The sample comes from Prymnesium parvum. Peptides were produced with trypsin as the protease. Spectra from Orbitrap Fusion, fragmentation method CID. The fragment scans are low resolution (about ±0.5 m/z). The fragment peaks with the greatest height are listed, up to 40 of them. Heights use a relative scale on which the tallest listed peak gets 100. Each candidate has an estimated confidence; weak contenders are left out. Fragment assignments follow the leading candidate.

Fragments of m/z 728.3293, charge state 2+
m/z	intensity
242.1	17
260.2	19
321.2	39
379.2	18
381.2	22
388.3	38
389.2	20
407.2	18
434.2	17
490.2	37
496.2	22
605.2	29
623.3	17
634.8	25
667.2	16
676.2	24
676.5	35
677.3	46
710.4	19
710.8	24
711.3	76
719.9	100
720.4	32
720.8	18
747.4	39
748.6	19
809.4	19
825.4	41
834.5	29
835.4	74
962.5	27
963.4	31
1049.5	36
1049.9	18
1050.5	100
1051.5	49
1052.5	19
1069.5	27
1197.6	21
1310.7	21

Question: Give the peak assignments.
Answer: 490.2 y4 | 676.2 y6 +GE | 747.4 y7 +A | 834.5 y8 +S | 962.5 y9 +Q | 1049.5 y10 +S | 634.8 y12(2+) +AF | 260.2 b3 +TSA | 407.2 b4 +F | 242.1 b3-H2O | 605.2 b6-NH3 | 379.2 a4 | 809.4 a9

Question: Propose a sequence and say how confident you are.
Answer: TSAFSQSAGEDEVK (0.99)

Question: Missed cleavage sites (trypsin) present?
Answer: No missed cleavages.

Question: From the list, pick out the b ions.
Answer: b3 and b4.